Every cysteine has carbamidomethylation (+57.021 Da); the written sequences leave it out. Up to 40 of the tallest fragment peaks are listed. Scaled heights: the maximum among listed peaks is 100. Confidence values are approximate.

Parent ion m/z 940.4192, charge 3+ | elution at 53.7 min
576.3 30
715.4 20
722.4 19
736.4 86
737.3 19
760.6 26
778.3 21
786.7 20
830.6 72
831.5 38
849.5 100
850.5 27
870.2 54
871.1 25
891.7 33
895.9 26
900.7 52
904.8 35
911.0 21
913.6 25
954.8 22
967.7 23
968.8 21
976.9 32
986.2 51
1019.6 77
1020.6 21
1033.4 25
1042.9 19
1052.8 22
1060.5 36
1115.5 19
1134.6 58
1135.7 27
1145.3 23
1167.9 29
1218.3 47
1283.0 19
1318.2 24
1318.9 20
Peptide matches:
1. LAAETSQGQHM[Oxidation]GTDELDGLLCGEAN[Deamidated]GK - favoured, 80%
Fragment assignments: [(576.3, "y6+"), (722.4, "b14++"), (736.4, "y7+"), (737.3, "y7+ 13C"), (786.7, "b15++"), (849.5, "y8+"), (850.5, "y8+ 13C"), (900.7, "b17++"), (967.7, "y18++"), (986.2, "b19++"), (1019.6, "y10+"), (1020.6, "y10+ 13C"), (1042.9, "b20++"), (1134.6, "y11+"), (1135.7, "y11+ 13C"), (1167.9, "y22++"), (1218.3, "y23++"), (1283.0, "y24++"), (1318.2, "y25++")]

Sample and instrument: Taxonomy: Rattus norvegicus. The study characterises AMPA receptor complexes containing the auxiliary subunit GSG1L in rat brain. GSG1L-containing complexes were affinity purified from solubilized brain membranes of wild-type rats with three anti-GSG1L antibodies, with GSG1L knockout brain as negative control, and co-purified proteins were quantified by LC-MS/MS. Sample conditions: material: brain membranes; extract: affinity purified protein complexes, in-gel tryptic digest. Digestion of the proteins employed trypsin. These spectra were measured on LTQ Orbitrap Elite. Expect fragment mass errors of up to 0.5 m/z.